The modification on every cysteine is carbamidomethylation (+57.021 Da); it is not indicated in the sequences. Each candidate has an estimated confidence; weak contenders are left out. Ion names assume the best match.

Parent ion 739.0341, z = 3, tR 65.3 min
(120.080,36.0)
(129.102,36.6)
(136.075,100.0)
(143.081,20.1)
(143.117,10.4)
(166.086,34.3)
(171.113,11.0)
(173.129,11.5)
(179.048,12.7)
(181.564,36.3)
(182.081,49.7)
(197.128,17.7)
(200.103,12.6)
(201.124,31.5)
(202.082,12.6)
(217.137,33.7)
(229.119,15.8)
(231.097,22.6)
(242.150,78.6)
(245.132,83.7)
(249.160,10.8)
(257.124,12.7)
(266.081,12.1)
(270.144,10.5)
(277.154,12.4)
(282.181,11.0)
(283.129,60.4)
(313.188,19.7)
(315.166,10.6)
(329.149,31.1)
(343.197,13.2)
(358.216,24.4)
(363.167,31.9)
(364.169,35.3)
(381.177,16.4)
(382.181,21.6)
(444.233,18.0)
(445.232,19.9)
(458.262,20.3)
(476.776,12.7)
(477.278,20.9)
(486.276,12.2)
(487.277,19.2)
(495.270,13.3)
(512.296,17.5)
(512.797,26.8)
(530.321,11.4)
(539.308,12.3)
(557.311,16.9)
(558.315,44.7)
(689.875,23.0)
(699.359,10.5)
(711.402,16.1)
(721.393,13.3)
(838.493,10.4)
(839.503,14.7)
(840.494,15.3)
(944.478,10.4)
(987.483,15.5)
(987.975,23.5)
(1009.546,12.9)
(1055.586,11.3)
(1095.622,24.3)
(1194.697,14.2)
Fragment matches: 120.080 is imm. F, 136.075 is imm. Y, 143.081 is b2+, 166.086 is y1+, 242.150 is b3+, 315.166 is internal GKE, 329.149 is y2+, 343.197 is b4+, 840.494 is b8+, 987.483 is y17++, 1055.586 is b10+
Candidate: AAVTEVIRSQGGKETETEYF, fairly high
Modified residues: none
Chemical formula: C96H151N25O35
Calculated mass: 2214.0804 Da
Precursor error: +0.0 ppm
Bonds covered: 7 of 19
Measured neutral mass: 2214.080 Da
Residues whose order the peaks leave open: E5-R8, S9-Q10, G11-E18

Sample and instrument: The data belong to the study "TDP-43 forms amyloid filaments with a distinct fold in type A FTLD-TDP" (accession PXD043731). The specimen is from Homo sapiens. The proteins were cleaved with chymotrypsin. These are HCD spectra acquired on Orbitrap Eclipse.